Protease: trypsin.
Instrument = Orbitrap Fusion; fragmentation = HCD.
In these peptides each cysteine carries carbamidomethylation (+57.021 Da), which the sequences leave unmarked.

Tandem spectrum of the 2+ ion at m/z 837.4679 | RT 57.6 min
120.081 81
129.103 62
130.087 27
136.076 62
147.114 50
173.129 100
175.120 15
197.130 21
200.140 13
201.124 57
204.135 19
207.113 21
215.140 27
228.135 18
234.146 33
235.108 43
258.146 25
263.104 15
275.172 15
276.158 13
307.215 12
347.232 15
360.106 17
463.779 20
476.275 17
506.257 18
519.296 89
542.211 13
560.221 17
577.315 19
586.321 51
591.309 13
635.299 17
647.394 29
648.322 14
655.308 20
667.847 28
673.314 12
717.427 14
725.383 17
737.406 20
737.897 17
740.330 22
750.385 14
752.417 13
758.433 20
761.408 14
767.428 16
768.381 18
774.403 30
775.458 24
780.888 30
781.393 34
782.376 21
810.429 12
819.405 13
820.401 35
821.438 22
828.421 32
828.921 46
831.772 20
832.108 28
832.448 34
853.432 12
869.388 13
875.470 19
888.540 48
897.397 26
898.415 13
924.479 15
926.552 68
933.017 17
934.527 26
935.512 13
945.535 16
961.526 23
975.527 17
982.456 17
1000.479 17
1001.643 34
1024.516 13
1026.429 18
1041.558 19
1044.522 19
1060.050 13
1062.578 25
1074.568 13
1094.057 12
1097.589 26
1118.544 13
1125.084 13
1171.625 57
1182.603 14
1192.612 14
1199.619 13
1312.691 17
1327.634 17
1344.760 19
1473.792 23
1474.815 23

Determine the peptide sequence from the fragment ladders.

The neutral mass of the precursor (m/z 837.4679, 2+) is 1672.921 Da.

Series: y; read from: C-terminus; start: water plus a proton (19.018):
y1 147.114: +128.096 = K
y2 275.172: +128.058 = Q
y4 519.296: +244.124 = a gap (could be F + P, or L/I + M, in either order)
y5 647.394: +128.098 = K
y6 775.458: +128.064 = Q
y7 888.540: +113.082 = L/I
y ion 1344.760: +456.220 = a gap (residues unknown)
y ion 1473.792: +129.032 = E
Remainder from the last y ion to MH+: 200.14 = a gap (residues unknown)

b ladder, starting at 1.007 for a proton, read from the N-terminus:
b2 201.124: +200.117 = a gap (could be L/I + S, or T + V, in either order)
b ion 560.221: +359.097 = a gap (residues unknown)
b ion 673.314: +113.093 = L/I

The complement of y 1344.760 lies 230.05 from b 560.221: possibly D + D
The complement of y 888.540 lies 113.08 from b 673.314: L/I

Result: [gap 200.117]E[gap 230.05]LLLQK[gap 244.124]QK, incomplete where a mass is shown. L stands for leucine or isoleucine, which have the same mass.

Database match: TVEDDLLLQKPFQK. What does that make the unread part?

200.117: TV, 200.116 by calculation
230.05: DD, 230.054 by calculation
244.124: PF, 244.121 by calculation
The whole peptide comes to 1672.904 Da, against 1672.921 measured.

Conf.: 0.99
Marked peaks:
  147.114 y1
  275.172 y2
  519.296 y4
  647.394 y5
  775.458 y6
  888.540 y7
  1344.760 y11
  1473.792 y12
  737.406 y12²⁺
  201.124 b2
  560.221 b5
  673.314 b6
  129.103 y1-H2O
  130.087 y1-NH3
  258.146 y2-NH3
  758.433 y6-NH3
  542.211 b5-H2O
  655.308 b6-H2O
  768.381 b7-H2O
  173.129 a2
  360.106 EDD internal
  120.081 imm(F)
Probable second peptide in the scan: EIETYHNLLEGGQEDFESSGAGK/3 at m/z 837.39, with y2 204.135, y6 506.257, y7 635.299, y8 782.376, y9 897.397, b8 1000.479